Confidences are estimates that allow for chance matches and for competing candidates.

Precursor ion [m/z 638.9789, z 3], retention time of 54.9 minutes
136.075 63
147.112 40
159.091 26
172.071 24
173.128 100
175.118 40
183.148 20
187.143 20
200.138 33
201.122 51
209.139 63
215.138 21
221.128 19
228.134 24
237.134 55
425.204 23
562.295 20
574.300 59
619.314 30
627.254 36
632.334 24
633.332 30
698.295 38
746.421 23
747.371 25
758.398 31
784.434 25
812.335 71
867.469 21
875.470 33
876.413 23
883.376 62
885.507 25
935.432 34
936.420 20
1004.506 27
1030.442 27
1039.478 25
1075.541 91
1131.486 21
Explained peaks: y1 (147.112) | y3 (425.204) | y5 (627.254) | y6 (698.295) | y7 (812.335) | y8 (883.376) | y9 (1030.442) | y10 (1131.486) | b5 (574.300) | b7 (784.434) | b8-18 (867.469) | imm(Y) (136.075)
Best candidate: KQGM(+15.99)LPLTFANASDYDK
How sure: 99%
Mods: oxidation on M4 | Monoisotopic mass: 1913.9193 Da | Precursor error: -2.3 ppm | Intensity explained: 34% | Bonds covered: 9 of 16 | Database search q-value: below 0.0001 | Protein match: Aconitate hydratase, mitochondrial (A0A7M7IW42) | Protein positions: 707-723 | Species: Nasonia vitripennis | Observed mass: 1913.915 Da | Order taken from the database: K1-L5, P6-L7, S13-D14, Y15-D16

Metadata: The sample derives from Nasonia vitripennis. Digestion protease: trypsin. Instrument | Q Exactive HF.